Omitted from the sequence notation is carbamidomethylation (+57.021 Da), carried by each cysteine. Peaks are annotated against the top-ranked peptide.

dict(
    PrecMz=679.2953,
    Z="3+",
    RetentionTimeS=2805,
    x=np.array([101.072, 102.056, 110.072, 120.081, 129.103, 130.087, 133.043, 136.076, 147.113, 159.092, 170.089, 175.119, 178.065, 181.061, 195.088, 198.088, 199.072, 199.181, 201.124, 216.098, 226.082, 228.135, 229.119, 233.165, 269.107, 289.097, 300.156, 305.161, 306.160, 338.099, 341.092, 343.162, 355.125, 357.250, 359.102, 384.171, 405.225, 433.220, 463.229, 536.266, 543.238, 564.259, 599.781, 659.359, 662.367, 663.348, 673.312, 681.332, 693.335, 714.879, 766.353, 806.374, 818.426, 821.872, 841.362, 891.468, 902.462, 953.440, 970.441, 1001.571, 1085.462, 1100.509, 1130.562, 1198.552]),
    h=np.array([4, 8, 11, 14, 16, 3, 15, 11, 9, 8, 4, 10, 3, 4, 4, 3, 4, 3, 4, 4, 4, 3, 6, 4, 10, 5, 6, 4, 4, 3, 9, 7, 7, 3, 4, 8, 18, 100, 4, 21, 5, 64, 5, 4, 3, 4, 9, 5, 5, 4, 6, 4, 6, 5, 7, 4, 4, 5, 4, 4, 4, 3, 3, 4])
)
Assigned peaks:
ion	m/z
y1+	147.113
y5+	693.335
y7+	970.441
y8+	1085.462
y8++	543.238
y9+	1198.552
y9++	599.781
y10++	673.312
y11++	766.353
y1-H2O+	129.103
y1-NH3+	130.087
y12-NH3++	821.872
b2-H2O+	199.072
b3-H2O+	359.102
a1+	102.056
Imm-Q	101.072
Imm-F	120.081
Imm-C(cam)	133.043
Imm-Y	136.076
Imm-W	159.092
Leading candidate: ESCQWFLDNYETCRK - 0.99
Modified residues: only the fixed ones | Mass error: +3.8 ppm | Protein: GDP-L-fucose synthase (LOC116294148, A0A6P8HY65) | Protein positions: 305-319 | Precursor neutral mass: 2034.864 Da

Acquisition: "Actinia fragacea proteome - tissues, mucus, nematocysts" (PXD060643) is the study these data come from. The sample was obtained from Actinia fragacea. Experimental condition: extract: SDT buffer protein extract, trypsin digest. Digest: trypsin. Fragment spectra were generated by HCD and measured on Q Exactive HF.